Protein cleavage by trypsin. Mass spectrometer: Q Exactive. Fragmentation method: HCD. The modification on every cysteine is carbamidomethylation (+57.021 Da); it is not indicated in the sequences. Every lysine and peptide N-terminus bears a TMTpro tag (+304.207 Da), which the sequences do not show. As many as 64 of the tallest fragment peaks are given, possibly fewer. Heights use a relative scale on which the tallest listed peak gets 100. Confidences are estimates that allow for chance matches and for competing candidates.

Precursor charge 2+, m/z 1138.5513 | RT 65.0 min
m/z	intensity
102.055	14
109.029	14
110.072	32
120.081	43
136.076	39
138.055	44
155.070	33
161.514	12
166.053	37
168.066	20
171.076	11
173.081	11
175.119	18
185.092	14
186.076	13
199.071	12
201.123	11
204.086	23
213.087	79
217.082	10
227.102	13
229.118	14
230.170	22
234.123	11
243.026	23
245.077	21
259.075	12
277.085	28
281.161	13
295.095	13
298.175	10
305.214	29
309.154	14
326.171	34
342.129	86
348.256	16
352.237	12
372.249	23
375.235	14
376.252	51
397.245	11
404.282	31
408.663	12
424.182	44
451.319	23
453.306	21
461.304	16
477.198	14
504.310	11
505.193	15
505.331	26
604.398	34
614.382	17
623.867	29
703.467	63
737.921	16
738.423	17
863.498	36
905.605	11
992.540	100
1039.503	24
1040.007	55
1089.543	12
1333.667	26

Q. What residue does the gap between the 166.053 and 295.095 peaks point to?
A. The residue mass of glutamate (E) is 129.043, which matches the gap of 129.042.

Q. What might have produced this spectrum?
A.
1. VTVVCEPEDYVVVSTEM(ox), 99%

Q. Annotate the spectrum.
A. 102.055 (immonium E), 136.076 (immonium Y), 166.053 (y1), 277.085 (y2-H2O), 295.095 (y2), 305.214 (whole tag), 342.129 (int. PED), 404.282 (b1), 505.193 (int. PEDY), 505.331 (b2), 604.398 (b3), 703.467 (b4), 863.498 (b5), 992.540 (b6), 1333.667 (b9)

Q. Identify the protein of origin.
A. Bifunctional purine biosynthesis protein ATIC (ATIC, P31939), residues 142 to 158.

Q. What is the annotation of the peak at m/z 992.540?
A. m/z 992.540 is labelled b6, which refers to the first 6 residues (VTVVCE), charge 1+.

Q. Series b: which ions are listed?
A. b1, b2, b3, b4, b5, b6 and b9.

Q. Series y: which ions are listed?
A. y1 and y2.